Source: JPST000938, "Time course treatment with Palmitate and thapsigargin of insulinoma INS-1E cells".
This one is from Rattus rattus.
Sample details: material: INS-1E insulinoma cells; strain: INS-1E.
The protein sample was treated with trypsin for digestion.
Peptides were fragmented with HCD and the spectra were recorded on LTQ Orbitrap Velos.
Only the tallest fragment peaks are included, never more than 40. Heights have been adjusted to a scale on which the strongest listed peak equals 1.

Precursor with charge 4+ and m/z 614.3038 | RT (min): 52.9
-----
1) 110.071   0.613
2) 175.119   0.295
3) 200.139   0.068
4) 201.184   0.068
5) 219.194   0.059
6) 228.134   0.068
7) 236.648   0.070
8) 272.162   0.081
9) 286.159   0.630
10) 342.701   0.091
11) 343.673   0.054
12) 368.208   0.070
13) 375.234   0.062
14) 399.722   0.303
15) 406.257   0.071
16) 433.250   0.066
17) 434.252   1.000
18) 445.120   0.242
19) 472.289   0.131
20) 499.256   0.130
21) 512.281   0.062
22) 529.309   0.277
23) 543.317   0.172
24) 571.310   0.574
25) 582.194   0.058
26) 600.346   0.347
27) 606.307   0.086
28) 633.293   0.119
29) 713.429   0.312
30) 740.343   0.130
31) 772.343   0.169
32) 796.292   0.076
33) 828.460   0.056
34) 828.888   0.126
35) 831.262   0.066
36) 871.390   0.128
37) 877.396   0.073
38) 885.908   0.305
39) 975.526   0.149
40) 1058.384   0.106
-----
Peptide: (itraq8)-EHINLGC(cam)DVDFDIAGPSIR and a sodium ion in place of a proton (+21.982 Da), position not fixed by the fragments (prob. 90%)
From protein: Non-selective voltage-gated ion channel VDAC1 (Vdac1, Q9Z2L0)
Position in protein: 121-139
Precursor neutral mass: 2453.186 Da
Peak annotations:
* 110.07 = immonium H
* 175.12 = y1
* 228.13 = y4-NH3²⁺
* 236.65 = y4²⁺
* 286.16 = b2²⁺
* 342.70 = b3²⁺
* 375.23 = y3
* 399.72 = b4²⁺
* 406.26 = a1
* 434.25 = b1
* 472.29 = y4
* 512.28 = y5-NH3
* 529.31 = y5
* 543.32 = a2
* 571.31 = b2
* 600.35 = y6
* 633.29 = b8²⁺
* 713.43 = y7
* 740.34 = b10²⁺
* 772.34 = y14²⁺
* 828.46 = y8
* 828.89 = y15²⁺
* 871.39 = b12²⁺
* 877.40 = y16-NH3²⁺
* 885.91 = y16²⁺
* 975.53 = y9